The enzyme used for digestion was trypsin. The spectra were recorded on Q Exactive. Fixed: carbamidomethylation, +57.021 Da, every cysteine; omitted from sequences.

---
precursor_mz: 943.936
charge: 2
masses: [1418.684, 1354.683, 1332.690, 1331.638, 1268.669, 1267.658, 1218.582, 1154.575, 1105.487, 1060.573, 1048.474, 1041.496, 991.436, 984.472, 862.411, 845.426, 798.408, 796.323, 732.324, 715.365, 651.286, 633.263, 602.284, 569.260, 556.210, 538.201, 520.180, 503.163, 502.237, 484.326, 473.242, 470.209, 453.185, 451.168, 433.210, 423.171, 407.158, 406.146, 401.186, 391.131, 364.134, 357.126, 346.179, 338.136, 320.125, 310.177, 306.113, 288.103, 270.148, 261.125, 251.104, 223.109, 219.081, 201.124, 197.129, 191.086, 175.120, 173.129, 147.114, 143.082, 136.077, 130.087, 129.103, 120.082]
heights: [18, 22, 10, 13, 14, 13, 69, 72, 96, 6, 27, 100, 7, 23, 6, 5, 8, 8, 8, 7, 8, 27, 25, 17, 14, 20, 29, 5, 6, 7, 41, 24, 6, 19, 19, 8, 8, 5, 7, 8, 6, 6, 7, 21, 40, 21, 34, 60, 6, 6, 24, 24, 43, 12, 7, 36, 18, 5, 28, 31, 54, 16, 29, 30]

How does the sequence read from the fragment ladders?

Taking the precursor at m/z 943.936 with its charge of 2+, we get a neutral mass of 1885.857 Da.

y series, reading in from the C-terminus, initial value water plus a proton (19.018):
y1 147.114: +128.096 = K
y2 310.177: +163.063 = Y
y3 473.242: +163.065 = Y
y4 602.284: +129.042 = E
y5 715.365: +113.081 = L/I
y6 862.411: +147.046 = M(+15.99)
y7 991.436: +129.025 = E
y8 1048.474: +57.038 = G
y9 1105.487: +57.013 = G
y10 1218.582: +113.095 = L/I
y12 1418.684: +200.102 = a gap that may be L/I + S, or T + V (this step gives no order)
How far from the last y ion to MH+? 468.18 = an unread stretch

Reading from the N-terminal end, the b series starts at a proton (1.007):
b2 219.081: +218.074 = a gap that may be A + M(+15.99), or M + S (this step gives no order)
b3 306.113: +87.032 = S
b5 556.210: +250.097 = a gap that may be S + Y (this step gives no order)

Joining the ladders at b 306.113 and y 1418.684: 163.08 = Y
Joining the ladders at b 556.210 and y 1418.684: 87.02 = S
Joining the ladders at b 556.210 and y 1218.582: 113.08 = L/I

What the steps support is <218.074>SYSLLGGEM(ox)LEYYK; they leave the rest open. I and L are not distinguished.

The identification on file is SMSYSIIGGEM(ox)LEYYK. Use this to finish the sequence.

218.074 Da is SM, whose residues add up to 218.073.
Peptide mass: 1885.848 Da (calculated).

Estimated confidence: very high, 99%
Matched peaks: 147.11: y1; 310.18: y2; 473.24: y3; 602.28: y4; 715.37: y5; 862.41: y6; 991.44: y7; 1048.47: y8; 1105.49: y9; 1218.58: y10; 1331.64: y11; 1418.68: y12; 219.08: b2; 306.11: b3; 556.21: b5; 129.10: y1-H2O; 130.09: y1-NH3; 798.41: y6-CH4SO; 984.47: y8-CH4SO; 1041.50: y9-CH4SO; 1154.58: y10-CH4SO; 1267.66: y11-CH4SO; 288.10: b3-H2O; 451.17: b4-H2O; 538.20: b5-H2O; 651.29: b6-H2O; 191.09: a2; 173.13: internal-SI-CO; 201.12: internal-SI; 223.11: internal-SY-CO; 251.10: internal-SY; 320.13: internal-SYS-H2O; 338.14: internal-SYS; 391.13: internal-GGEM(ox); 569.26: internal-LEYY; 136.08: imm Y; 1268.67: y11-CH4SO iso1